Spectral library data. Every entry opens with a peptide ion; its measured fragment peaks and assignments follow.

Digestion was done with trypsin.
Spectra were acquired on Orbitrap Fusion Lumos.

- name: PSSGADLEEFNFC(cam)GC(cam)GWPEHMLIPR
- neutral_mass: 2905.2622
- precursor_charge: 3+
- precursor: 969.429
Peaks
mz=157.096 int=572 "a2"
mz=159.092 int=1120 "W immonium"
mz=175.118 int=1280 "y1"
mz=185.091 int=683 "b2"
mz=199.143 int=641
mz=201.123 int=984
mz=216.097 int=614 "SGA internal"
mz=217.081 int=692
mz=218.149 int=572
mz=231.097 int=840
mz=267.134 int=1052
mz=272.171 int=2186 "y2"
mz=286.103 int=1213
mz=298.140 int=568
mz=299.171 int=612
mz=331.127 int=569
mz=331.164 int=812
mz=364.160 int=710 "PEH internal"
mz=375.165 int=615
mz=385.172 int=1699
mz=385.256 int=649 "y3"
mz=403.182 int=1319
mz=440.284 int=631
mz=484.239 int=861
mz=498.330 int=910 "y4"
mz=502.247 int=687
mz=515.208 int=1101 "b6"
mz=523.231 int=712
mz=565.304 int=594
mz=596.375 int=1039
mz=597.376 int=1782
mz=597.421 int=586
mz=601.316 int=621
mz=608.287 int=848 "PEHML internal"
mz=629.378 int=1084 "y5"
mz=710.462 int=760
mz=721.361 int=766
mz=766.432 int=1634 "y6"
mz=886.369 int=609 "b9"
mz=895.480 int=617 "y7"
mz=992.524 int=9999 "y8"
mz=1105.550 int=673
mz=1111.532 int=1434
mz=1158.626 int=879
mz=1178.599 int=854 "y9"
mz=1193.528 int=563
mz=1201.619 int=607
mz=1202.601 int=848
mz=1215.638 int=1795
mz=1224.621 int=801
mz=1235.612 int=1360 "y10"
mz=1236.632 int=626
mz=1244.628 int=567
mz=1249.548 int=565
mz=1259.618 int=671
mz=1306.649 int=637
mz=1323.701 int=983
mz=1362.714 int=1150
mz=1363.707 int=2270
mz=1395.669 int=575 "y11"
mz=1452.700 int=3205 "y12"
mz=1503.725 int=589
mz=1530.697 int=726
mz=1612.717 int=1244 "y13"
Assignment confidence: 99%

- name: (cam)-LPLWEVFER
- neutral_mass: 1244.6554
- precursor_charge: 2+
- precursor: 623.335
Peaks
mz=120.081 int=353 "F immonium"
mz=129.102 int=225
mz=136.076 int=618
mz=139.087 int=147
mz=143.118 int=4282 "a1"
mz=147.113 int=138
mz=159.092 int=438 "W immonium"
mz=175.119 int=796 "y1"
mz=183.149 int=1319 "PL-CO internal"
mz=187.144 int=197
mz=195.150 int=264
mz=201.124 int=286 "EV-CO internal"
mz=211.144 int=799 "PL internal"
mz=215.139 int=108
mz=223.145 int=424
mz=229.119 int=218 "EV internal"
mz=229.155 int=113
mz=240.171 int=219 "a2"
mz=268.166 int=252 "b2"
mz=287.136 int=117 "y2-NH3"
mz=304.163 int=102 "y2"
mz=316.130 int=161 "WE internal"
mz=358.162 int=150
mz=381.249 int=112 "b3"
mz=397.223 int=213 "PLW internal"
mz=409.222 int=117
mz=415.197 int=162 "WEV internal"
mz=434.203 int=284 "y3-NH3"
mz=451.231 int=482 "y3"
mz=508.275 int=284
mz=526.266 int=565 "PLWE internal"
mz=533.276 int=122 "y4-NH3"
mz=550.299 int=1501 "y4"
mz=625.335 int=250 "PLWEV internal"
mz=641.311 int=132
mz=661.330 int=176 "y5-H2O"
mz=663.316 int=124
mz=679.341 int=2365 "y5"
mz=775.424 int=123
mz=776.403 int=186
mz=788.377 int=262
mz=848.402 int=341 "y6-NH3"
mz=865.420 int=6669 "y6"
mz=877.426 int=216
mz=889.481 int=148
mz=916.441 int=113
mz=978.502 int=4626 "y7"
mz=990.503 int=359
mz=1018.510 int=103
mz=1045.478 int=123
mz=1058.542 int=251
mz=1075.557 int=9999 "y8"
mz=1087.555 int=1025
mz=1117.549 int=173
mz=1132.508 int=171
Assignment confidence: 90%

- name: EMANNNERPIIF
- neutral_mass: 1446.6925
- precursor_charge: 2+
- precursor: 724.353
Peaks
mz=129.102 int=1822
mz=136.075 int=1498
mz=147.113 int=1523
mz=157.133 int=1260
mz=166.086 int=2041 "y1"
mz=173.092 int=1172
mz=175.119 int=2312
mz=181.097 int=1843
mz=183.112 int=1329
mz=183.149 int=1893 "PI-CO internal"
mz=185.092 int=5273
mz=186.123 int=930
mz=199.180 int=965
mz=201.123 int=1042
mz=211.144 int=2090 "PI internal"
mz=228.134 int=3886
mz=233.095 int=5610 "a2"
mz=243.079 int=1007 "b2-H2O"
mz=261.090 int=2175 "b2"
mz=279.170 int=1809 "y2"
mz=300.136 int=1069
mz=314.117 int=940 "b3-H2O"
mz=328.169 int=1006
mz=333.144 int=3156
mz=369.248 int=1632
mz=500.256 int=1640
mz=628.277 int=957
mz=630.332 int=1521
mz=645.408 int=2510 "y5"
mz=696.375 int=1599
mz=699.312 int=1304
mz=774.447 int=2123 "y6"
mz=797.446 int=5502
mz=838.406 int=1154
mz=864.416 int=1288
mz=874.443 int=1031
mz=881.456 int=2390
mz=888.490 int=5263 "y7"
mz=909.438 int=1875
mz=924.358 int=1048
mz=941.387 int=2197 "b8-H2O"
mz=942.376 int=1726 "b8-NH3"
mz=959.395 int=2296 "b8"
mz=969.488 int=1629
mz=994.531 int=1457
mz=1002.529 int=6498 "y8"
mz=1056.516 int=2027
mz=1082.521 int=1313
mz=1099.542 int=1332 "y9-NH3"
mz=1106.508 int=1885
mz=1116.569 int=8451 "y9"
mz=1120.500 int=1161
mz=1123.523 int=2485
mz=1124.512 int=3691
mz=1127.542 int=1020
mz=1141.533 int=3781 "a10"
mz=1151.519 int=2038 "b10-H2O"
mz=1155.594 int=1200
mz=1169.530 int=1857 "b10"
mz=1170.568 int=1527 "y10-NH3"
mz=1187.608 int=9999 "y10"
mz=1198.567 int=978
mz=1236.597 int=1186
mz=1445.643 int=2690
Assignment confidence: 99%